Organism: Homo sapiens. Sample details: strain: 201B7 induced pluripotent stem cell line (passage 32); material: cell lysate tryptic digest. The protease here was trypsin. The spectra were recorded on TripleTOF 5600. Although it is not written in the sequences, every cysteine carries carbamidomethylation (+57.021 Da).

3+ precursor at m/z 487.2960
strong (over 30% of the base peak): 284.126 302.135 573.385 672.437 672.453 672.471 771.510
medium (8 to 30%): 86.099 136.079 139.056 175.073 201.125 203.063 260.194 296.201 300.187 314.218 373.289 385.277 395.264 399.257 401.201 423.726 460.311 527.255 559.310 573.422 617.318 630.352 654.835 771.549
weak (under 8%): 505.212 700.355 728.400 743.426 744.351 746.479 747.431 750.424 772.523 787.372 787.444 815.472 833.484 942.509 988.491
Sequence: VTVTQITVALSSLK
Confidence: fairly confident
Modifications: none | Elemental formula: C65H118N16O21 | Share of listed intensity explained: 7% | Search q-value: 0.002 | Protein: Transmembrane protein 161B (TMEM161B, Q8NDZ6)
What each peak is:
  86.099 imm L/I
  201.125 b2
  260.194 y2
  300.187 b3
  743.426 b7